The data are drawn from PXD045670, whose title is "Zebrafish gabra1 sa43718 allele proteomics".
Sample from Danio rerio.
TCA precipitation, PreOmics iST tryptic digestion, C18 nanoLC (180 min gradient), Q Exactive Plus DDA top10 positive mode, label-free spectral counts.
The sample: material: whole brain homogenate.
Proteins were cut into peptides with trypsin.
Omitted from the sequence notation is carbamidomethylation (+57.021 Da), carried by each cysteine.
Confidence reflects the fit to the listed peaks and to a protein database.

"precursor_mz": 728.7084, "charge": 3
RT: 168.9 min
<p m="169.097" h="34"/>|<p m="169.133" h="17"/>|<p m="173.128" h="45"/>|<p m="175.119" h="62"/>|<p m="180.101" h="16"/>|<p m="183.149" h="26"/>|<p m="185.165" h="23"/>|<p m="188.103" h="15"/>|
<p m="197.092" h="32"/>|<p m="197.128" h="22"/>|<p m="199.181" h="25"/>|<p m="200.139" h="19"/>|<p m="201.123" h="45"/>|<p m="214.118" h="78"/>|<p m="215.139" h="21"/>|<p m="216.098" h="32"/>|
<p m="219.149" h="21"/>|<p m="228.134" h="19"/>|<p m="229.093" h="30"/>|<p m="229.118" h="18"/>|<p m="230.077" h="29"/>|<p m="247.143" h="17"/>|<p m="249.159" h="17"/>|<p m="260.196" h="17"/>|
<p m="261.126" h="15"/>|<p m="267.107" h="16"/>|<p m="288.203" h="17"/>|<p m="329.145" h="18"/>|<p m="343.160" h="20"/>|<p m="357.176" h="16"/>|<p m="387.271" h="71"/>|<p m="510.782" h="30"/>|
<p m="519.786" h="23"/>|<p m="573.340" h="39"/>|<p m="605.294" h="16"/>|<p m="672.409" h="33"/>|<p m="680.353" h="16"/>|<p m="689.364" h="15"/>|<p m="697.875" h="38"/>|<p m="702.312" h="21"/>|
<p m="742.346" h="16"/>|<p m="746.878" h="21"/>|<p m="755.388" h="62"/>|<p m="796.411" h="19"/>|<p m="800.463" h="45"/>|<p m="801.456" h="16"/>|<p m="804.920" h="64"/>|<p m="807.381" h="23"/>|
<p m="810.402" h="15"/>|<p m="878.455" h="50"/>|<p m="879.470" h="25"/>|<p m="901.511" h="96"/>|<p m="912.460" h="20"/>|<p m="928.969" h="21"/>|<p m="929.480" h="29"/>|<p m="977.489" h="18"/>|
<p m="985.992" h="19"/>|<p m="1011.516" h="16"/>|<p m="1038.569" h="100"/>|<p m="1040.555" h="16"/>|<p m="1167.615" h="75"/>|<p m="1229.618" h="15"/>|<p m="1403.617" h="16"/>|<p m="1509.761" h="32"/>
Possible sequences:
- VNNTFVDNLEHTQVADLVR (prob. 99%)
Chemical formula: C94H150N28O32
Theoretical neutral mass: 2183.0971 Da
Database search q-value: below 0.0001
Protein: Pdzk1l protein (pdzk1, Q08BE7)
Protein's organism: Danio rerio
Order not shown by the fragments: V1-N2, N8-L9, A15-D16, L17-V18
Marked peaks:
175.119: y1
188.103: internal-NT-CO
197.092: b2-NH3
200.139: internal-NL-CO
201.123: internal-DL-CO
214.118: b2
216.098: internal-NT
219.149: internal-FV-CO
228.134: internal-NL
229.093: internal-NN
229.118: internal-DL
230.077: internal-DN
247.143: internal-FV
267.107: internal-EH
329.145: internal-VDN
343.160: internal-DNL
357.176: internal-NLE
387.271: y3
510.782: y9-H2O++
519.786: y9++
573.340: y5
672.409: y6
689.364: y12-NH3++
697.875: y12++
746.878: y13-NH3++
755.388: y13++
796.411: y14-NH3++
800.463: y7
804.920: y14++
878.455: y15++
901.511: y8
928.969: y16++
977.489: y17-NH3++
985.992: y17++
1038.569: y9
1167.615: y10
1509.761: y13